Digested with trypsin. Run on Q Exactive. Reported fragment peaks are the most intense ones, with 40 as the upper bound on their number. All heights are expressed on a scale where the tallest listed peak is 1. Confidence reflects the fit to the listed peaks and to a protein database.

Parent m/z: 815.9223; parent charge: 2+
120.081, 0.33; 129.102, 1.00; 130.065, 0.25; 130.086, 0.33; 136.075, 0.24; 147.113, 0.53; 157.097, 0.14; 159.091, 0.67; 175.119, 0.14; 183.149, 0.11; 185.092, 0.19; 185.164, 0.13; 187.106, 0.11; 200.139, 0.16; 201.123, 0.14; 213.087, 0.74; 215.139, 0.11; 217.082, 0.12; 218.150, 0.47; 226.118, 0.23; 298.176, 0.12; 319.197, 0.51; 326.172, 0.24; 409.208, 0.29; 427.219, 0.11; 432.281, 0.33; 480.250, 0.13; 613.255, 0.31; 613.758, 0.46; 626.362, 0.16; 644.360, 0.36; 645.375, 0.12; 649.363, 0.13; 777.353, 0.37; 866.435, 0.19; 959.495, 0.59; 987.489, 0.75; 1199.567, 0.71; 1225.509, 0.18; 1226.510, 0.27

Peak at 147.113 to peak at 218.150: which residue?
Difference 71.037, in line with alanine (A) (residue mass 71.037).

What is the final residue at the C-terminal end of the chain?
K, that is, lysine.

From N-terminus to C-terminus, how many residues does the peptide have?
Number of residues: 15.

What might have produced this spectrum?
FADGRTEPIPDITAK (confident, 99%)

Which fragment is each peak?
129.10 -> y1-H2O+, 987.49 -> b9+, 213.09 -> PD internal, 1199.57 -> b11+, 959.50 -> a9+, 147.11 -> y1+, 319.20 -> y3+, 218.15 -> y2+, 777.35 -> b7+, 644.36 -> y6+, 432.28 -> y4+, 120.08 -> immonium F, 130.09 -> y1-NH3+, 326.17 -> IPD internal, 185.09 -> PD-CO internal, 200.14 -> y2-H2O+, 201.12 -> y2-NH3+, 649.36 -> y12++, 427.22 -> PDIT internal, 215.14 -> IT internal

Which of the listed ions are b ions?
b7, b9 and b11.

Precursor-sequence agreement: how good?
The theoretical value, m/z 815.9254, yields a relative error of -3.8 ppm.

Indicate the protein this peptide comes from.
Uncharacterized protein (AA0117_g10451, A0A177DF31, Alternaria alternata), residues 87 to 101.

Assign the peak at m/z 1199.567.
Assignment for m/z 1199.567: b11+, i.e. the first 11 residues (FADGRTEPIPD), charge 1+.